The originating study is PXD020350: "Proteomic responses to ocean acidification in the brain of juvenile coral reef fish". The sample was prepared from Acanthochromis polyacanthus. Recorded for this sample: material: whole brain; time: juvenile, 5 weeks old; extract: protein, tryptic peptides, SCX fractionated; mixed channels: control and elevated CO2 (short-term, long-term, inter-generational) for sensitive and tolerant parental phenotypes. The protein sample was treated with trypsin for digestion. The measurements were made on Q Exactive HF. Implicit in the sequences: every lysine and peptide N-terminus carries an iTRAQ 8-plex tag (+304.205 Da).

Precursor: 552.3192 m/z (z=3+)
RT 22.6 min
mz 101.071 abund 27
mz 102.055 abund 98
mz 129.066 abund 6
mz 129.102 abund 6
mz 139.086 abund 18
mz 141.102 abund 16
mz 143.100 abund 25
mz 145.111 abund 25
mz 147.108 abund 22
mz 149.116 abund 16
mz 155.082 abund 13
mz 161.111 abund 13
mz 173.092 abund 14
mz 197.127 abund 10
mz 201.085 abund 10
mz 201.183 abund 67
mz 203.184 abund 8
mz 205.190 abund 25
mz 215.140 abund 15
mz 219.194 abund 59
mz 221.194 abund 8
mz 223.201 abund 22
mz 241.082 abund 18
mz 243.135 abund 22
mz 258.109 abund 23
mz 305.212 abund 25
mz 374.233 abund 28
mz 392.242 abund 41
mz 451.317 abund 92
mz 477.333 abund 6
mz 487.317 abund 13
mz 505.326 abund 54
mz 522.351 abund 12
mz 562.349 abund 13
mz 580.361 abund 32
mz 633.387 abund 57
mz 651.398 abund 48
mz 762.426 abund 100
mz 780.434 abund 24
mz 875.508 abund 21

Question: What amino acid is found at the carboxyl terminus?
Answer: K, that is, lysine.

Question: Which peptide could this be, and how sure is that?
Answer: SLQELEAEK, high

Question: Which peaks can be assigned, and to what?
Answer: [(101.071, "imm. Q"), (102.055, "imm. E"), (173.092, "int. EA-CO"), (201.085, "int. EA"), (215.140, "int. EL-CO"), (243.135, "int. EL"), (258.109, "int. QE"), (305.212, "intact tag"), (392.242, "b1"), (451.317, "y1"), (477.333, "a2"), (487.317, "b2-H2O"), (505.326, "b2"), (562.349, "y2-H2O"), (580.361, "y2"), (633.387, "b3"), (651.398, "y3"), (762.426, "b4"), (780.434, "y4"), (875.508, "b5")]

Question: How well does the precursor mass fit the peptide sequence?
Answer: The calculated m/z is 552.3206, so the error is -2.5 ppm.

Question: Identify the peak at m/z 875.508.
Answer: The ion b5 accounts for m/z 875.508: the first 5 residues (SLQEL), charge 1+.

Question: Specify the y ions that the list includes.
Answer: y1, y2, y3 and y4.